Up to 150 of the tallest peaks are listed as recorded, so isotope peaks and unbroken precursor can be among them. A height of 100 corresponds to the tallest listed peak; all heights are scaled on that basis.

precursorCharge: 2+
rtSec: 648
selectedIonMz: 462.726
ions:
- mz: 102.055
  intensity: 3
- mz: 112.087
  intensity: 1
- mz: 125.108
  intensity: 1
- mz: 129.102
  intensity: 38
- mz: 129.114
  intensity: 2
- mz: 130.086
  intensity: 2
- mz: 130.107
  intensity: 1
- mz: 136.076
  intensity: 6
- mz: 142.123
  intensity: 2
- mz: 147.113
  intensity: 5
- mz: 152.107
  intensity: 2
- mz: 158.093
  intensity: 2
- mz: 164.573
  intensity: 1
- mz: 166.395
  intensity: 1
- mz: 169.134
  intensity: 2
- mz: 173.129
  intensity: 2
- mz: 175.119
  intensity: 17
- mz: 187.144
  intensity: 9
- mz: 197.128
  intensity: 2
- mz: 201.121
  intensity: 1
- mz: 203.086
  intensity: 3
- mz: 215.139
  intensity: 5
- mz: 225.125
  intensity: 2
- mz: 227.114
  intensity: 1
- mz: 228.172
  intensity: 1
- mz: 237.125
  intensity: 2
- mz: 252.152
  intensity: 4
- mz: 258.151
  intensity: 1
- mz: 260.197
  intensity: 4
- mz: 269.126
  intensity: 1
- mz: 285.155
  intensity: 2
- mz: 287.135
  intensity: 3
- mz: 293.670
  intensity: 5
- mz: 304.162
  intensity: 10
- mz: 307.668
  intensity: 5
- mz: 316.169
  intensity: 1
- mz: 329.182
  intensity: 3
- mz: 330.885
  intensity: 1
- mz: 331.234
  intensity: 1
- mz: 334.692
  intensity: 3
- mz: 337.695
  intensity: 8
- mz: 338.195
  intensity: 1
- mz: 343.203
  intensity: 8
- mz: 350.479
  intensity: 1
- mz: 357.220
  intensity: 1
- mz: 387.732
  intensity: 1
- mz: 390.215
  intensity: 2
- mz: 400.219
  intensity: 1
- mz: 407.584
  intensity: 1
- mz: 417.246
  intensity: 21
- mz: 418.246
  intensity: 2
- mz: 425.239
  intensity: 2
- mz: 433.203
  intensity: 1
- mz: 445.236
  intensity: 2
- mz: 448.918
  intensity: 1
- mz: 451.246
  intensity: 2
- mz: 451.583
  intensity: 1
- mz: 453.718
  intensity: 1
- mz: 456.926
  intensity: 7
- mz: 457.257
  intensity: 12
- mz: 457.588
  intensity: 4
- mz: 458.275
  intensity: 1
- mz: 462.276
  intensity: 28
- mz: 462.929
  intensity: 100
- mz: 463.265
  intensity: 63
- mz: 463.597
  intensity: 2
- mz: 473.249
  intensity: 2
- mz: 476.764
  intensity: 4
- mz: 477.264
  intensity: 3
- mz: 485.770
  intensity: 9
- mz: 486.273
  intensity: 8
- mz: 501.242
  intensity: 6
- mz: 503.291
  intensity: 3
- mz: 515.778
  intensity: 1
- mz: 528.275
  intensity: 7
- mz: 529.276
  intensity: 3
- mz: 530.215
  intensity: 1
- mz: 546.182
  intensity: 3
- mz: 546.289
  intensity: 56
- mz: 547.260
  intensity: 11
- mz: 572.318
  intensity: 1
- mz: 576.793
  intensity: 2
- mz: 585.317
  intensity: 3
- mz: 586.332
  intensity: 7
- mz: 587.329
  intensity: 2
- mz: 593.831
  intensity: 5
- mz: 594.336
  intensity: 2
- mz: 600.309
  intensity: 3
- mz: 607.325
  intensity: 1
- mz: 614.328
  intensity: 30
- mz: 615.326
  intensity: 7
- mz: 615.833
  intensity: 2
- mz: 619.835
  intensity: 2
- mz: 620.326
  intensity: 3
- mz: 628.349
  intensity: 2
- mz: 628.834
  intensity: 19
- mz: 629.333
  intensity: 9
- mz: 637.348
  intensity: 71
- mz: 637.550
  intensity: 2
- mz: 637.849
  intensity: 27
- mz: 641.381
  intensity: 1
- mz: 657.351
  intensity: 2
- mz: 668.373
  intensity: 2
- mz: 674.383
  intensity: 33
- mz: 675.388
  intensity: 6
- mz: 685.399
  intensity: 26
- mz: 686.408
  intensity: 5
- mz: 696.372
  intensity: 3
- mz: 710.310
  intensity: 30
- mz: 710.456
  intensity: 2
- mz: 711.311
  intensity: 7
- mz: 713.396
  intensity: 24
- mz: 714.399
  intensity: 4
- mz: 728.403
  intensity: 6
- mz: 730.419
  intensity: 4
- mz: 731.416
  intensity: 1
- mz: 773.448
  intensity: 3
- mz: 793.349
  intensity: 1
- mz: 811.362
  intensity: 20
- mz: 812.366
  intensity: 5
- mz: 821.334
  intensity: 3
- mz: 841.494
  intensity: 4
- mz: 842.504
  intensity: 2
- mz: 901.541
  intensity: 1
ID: LTYNEER
ID confidence: confident, 98%
Other possibilities: none close
Modifications: none | Formula: C39H61N11O15 | Explained intensity: 13% | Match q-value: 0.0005 | Protein match: ADP-specific phosphofructokinase (pfkC, Q6LXQ3) | Position in protein: 95-101 | Taxon: Methanococcus maripaludis | Measured neutral mass: 923.437 Da
Fragment assignments:
* 102.055 = immonium E
* 112.087 = immonium R-NH3
* 129.114 = immonium R
* 136.076 = immonium Y
* 158.093 = y_1-NH3
* 175.119 = y_1
* 187.144 = a_2
* 197.128 = b_2-H2O
* 215.139 = b_2
* 287.135 = y_2-NH3
* 304.162 = y_2
* 433.203 = y_3
* 453.718 = prec-H2O++
* 710.310 = y_5
* 711.311 = y_5 iso1
* 793.349 = y_6-H2O
* 811.362 = y_6
* 812.366 = y_6 iso1
Likely interfering peptide: ISREQVKEIER (3+), giving y_3 417.246, y_4 546.289, b_5 614.328, y_5 674.383, b_6 713.396, y_6 773.448, b_7 841.494

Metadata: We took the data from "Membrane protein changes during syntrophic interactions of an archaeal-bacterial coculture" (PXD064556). Species listed for the study: Nitratidesulfovibrio vulgaris str. Hildenborough and Methanococcus maripaludis S2. Sample conditions: treatment: monoculture; material: whole cells; medium: CCMA medium, anaerobic, 37 °C; time: stationary phase. The digestion used trypsin. Recorded with HCD fragmentation (instrument: Orbitrap Exploris 480).